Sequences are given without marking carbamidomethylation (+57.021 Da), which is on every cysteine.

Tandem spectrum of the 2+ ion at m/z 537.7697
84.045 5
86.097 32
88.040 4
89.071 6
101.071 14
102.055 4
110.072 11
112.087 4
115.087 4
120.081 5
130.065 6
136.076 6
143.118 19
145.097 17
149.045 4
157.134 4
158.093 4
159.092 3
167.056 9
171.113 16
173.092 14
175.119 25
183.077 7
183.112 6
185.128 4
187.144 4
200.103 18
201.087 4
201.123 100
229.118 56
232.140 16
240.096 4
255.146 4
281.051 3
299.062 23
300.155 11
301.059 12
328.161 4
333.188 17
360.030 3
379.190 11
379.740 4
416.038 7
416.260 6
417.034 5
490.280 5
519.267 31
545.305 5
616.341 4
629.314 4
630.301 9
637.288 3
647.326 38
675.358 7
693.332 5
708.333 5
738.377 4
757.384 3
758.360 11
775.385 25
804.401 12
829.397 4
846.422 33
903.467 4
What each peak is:
ion	m/z
imm Q-17	84.045
imm L/I	86.097
a1	88.040
imm Q	101.071
imm R-17	112.087
int LA-28	157.134
y1-17	158.093
imm W	159.092
y1	175.119
int LA	185.128
int AQ	200.103
a2	201.123
b2	229.118
y2	232.140
b3	300.155
int AQQ	328.161
y3	333.188
y6-18^2	379.190
y4	519.267
y5-18	629.314
y5-17	630.301
y5	647.326
y6-17	758.360
y6	775.385
y7-17	829.397
y7	846.422
Best match: DLAQQWTGR
Probability: 0.99
Alternatives: none found
Modified residues: none
Calculated monoisotopic mass: 1073.5254 Da
Error: -0.5 ppm
Share of listed intensity explained: 64%
Backbone bonds with an ion: 7 of 8
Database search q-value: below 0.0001
Precursor neutral mass: 1073.525 Da
Residues whose order the peaks leave open: D1-L2

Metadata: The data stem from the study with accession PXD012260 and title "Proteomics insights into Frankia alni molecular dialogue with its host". The sample was prepared from Frankia alni ACN14a. Experimental condition: strain: ACN14a. The peptides come from proteins digested with trypsin. Acquired on Q Exactive.